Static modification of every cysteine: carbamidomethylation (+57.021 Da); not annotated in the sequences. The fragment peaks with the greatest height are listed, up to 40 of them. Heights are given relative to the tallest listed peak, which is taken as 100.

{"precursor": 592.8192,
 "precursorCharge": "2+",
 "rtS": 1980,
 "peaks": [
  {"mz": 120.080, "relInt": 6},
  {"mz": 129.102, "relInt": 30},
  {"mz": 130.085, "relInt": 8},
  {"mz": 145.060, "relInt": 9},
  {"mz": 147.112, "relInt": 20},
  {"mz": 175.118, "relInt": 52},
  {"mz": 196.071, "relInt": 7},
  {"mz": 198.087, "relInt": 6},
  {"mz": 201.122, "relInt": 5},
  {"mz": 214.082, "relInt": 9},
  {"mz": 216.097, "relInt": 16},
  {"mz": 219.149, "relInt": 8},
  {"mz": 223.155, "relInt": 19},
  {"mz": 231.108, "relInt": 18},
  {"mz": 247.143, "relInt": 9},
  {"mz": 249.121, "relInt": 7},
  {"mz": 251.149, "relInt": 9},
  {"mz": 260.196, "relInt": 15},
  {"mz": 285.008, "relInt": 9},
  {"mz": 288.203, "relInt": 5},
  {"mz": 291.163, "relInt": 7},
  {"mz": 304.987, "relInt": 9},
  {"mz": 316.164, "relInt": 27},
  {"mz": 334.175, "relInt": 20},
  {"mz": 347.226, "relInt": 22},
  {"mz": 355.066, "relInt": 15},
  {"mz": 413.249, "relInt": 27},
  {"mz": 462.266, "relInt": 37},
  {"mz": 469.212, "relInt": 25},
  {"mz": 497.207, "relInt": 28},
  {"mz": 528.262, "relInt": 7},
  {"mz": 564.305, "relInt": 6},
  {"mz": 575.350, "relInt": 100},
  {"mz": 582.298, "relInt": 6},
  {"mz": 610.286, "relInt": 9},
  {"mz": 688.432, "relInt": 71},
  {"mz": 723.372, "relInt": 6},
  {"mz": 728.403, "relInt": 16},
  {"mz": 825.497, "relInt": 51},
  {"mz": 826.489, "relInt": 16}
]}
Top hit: GSSQHILSSLR (prob. 0.99)
Modified residues: none; Elemental formula: C49H85N17O17; Explained intensity: 64%; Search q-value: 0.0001; Taxon: Mus musculus; Neutral mass: 1183.624 Da
Identified fragments: 575.350 -> y(5), 688.432 -> y(6), 175.118 -> y(1), 825.497 -> y(7), 462.266 -> y(4), 497.207 -> b(5), 413.249 -> y(7)^2+, 469.212 -> a(5), 223.155 -> HI-CO internal, 216.097 -> SQ internal, 214.082 -> b(3)-H2O, 610.286 -> b(6), 145.060 -> b(2), 251.149 -> HI internal, 582.298 -> a(6), 198.087 -> SQ-H2O internal, 723.372 -> b(7), 564.305 -> y(10)^2+, 288.203 -> y(2), 201.122 -> LS internal

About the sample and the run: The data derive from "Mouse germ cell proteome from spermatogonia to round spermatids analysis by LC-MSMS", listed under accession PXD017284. Species: Mus musculus. Experimental condition: material: male germ cells; fraction: fraction 5. The proteins underwent trypsin digestion. Setup: Q Exactive HF, HCD.